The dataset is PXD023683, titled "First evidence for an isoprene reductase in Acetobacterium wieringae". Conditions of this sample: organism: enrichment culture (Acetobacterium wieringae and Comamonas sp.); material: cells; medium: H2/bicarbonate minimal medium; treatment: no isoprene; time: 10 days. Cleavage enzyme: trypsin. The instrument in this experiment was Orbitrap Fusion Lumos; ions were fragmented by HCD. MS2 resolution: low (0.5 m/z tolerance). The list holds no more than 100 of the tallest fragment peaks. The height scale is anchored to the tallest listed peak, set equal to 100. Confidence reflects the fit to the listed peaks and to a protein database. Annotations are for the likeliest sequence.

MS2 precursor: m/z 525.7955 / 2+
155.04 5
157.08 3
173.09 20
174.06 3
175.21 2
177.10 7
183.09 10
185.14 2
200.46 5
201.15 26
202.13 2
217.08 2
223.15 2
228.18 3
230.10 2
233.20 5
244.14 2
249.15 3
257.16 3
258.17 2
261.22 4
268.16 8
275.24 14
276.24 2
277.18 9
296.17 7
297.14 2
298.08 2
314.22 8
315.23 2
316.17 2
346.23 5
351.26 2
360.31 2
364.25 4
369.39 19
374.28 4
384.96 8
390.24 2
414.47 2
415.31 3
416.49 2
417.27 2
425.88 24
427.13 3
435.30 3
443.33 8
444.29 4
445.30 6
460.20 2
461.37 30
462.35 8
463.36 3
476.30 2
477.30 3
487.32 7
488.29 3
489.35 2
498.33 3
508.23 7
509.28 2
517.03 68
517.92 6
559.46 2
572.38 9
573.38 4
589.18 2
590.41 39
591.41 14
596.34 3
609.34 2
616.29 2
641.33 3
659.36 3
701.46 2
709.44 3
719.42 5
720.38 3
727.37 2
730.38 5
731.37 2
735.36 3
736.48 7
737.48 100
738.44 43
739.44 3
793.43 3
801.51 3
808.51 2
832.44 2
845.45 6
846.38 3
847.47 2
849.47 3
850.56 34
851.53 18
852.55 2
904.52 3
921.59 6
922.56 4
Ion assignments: y6 (737.48), prec-H2O 2+ (517.03), y6 isotope (738.44), y5 (590.41), y7 (850.56), y4 (461.37), b2 (201.15), y7 2+ (425.88), a2 (173.09), y6 2+ (369.39), y7 isotope (851.53), y5 isotope (591.41), y2 (275.24), b2-H2O (183.09), y5-H2O or b5-H2O (572.38), b4-H2O or y4-H2O (443.33), y4 isotope (462.35), b3 (314.22), b3-H2O (296.17), y8 (921.59), y6-H2O (719.42), y3 (374.28), y8 isotope (922.56), b6-H2O (659.36), b8 (904.52)
Putative IDs:
1. EAIFESVKK (99%)
Molecular formula: C48H79N11O15
Precursor mass error: +0.7 ppm
Bond coverage: 8 of 8
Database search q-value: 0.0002